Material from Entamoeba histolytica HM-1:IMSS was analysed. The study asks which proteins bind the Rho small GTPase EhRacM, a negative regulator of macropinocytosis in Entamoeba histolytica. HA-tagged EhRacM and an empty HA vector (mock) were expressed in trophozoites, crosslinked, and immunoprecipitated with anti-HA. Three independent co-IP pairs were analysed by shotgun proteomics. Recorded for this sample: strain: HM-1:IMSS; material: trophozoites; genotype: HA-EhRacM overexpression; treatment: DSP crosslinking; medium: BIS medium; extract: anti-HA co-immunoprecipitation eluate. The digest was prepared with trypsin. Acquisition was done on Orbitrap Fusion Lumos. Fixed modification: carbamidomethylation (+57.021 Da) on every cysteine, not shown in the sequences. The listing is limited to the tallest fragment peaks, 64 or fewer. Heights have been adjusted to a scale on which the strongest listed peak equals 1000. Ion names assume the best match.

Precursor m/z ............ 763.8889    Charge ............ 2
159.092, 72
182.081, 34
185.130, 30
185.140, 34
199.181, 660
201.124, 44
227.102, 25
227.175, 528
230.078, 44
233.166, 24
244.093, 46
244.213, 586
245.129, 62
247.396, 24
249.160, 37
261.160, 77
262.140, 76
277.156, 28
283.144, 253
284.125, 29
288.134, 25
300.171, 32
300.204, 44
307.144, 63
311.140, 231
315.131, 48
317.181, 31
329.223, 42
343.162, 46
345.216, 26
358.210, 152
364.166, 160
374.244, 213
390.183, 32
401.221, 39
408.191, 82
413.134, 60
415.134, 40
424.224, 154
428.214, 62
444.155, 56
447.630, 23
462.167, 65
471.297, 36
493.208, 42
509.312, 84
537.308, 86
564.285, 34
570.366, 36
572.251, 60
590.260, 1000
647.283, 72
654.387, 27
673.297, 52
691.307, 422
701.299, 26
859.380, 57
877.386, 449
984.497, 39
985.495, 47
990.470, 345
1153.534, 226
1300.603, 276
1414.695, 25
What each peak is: 307.144 y2; 364.166 y3; 493.208 y4; 590.260 y5; 691.307 y6; 877.386 y7; 990.470 y8; 1153.534 y9; 1300.603 y10; 227.175 b2; 374.244 b3; 537.308 b4; 572.251 y5-H2O; 673.297 y6-H2O; 859.380 y7-H2O; 199.181 a2; 509.312 a4; 227.102 internal-PE; 233.166 internal-IF-CO; 249.160 internal-YL-CO; 261.160 internal-IF; 277.156 internal-YL; 283.144 internal-FY-CO; 284.125 internal-PEG; 288.134 internal-WT; 300.171 internal-LW; 311.140 internal-FY; 401.221 internal-LWT; 424.224 internal-IFY; 444.155 internal-PEGC; 564.285 internal-YLWT; 159.092 immonium W
Hits:
- IIFYLWTPEGCK - 0.99
Chemical formula: C74H107N15O18S; Calculated monoisotopic mass: 1525.7639 Da; Error: -0.4 ppm; Share of listed intensity explained: 74%; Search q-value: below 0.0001; Source protein: Actophorin (ACTO, C4LVG4); Location: 80-91; Species: Entamoeba histolytica; Neutral mass: 1525.763 Da; Order taken from the database: C11-K12